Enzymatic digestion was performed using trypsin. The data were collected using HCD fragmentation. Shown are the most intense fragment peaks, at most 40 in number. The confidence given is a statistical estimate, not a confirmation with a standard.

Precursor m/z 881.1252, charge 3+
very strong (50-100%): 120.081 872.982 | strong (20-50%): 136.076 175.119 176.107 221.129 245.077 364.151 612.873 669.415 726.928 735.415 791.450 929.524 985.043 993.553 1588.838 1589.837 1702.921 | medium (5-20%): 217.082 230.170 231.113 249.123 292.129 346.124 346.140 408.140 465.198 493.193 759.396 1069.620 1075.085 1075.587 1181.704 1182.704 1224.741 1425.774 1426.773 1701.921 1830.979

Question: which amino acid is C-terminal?
Arginine (R)

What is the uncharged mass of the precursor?
First m/z − 1.00728, then × 3: 2640.354 Da.

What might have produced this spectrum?
FTDEYQLYEDIGK(tmtpro)GAFSVVR - 99%

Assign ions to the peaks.
120.081: imm(F)
872.982: y13(2+)
929.524: y14(2+)
669.415: y10(2+)
136.076: imm(Y)
791.450: y12(2+)
612.873: y9(2+)
221.129: a2
175.119: y1
735.415: y7
245.077: internal-DE
726.928: y11(2+)
985.043: y15-NH3(2+)
364.151: b3
993.553: y15(2+)
1075.587: y16(2+) iso1
292.129: internal-YQ
346.124: internal-TDE
217.082: internal-TD
493.193: b4
346.140: b3-H2O
249.123: b2
1224.741: y9
408.140: internal-DEY
231.113: b2-H2O
1075.085: y16(2+)
465.198: a4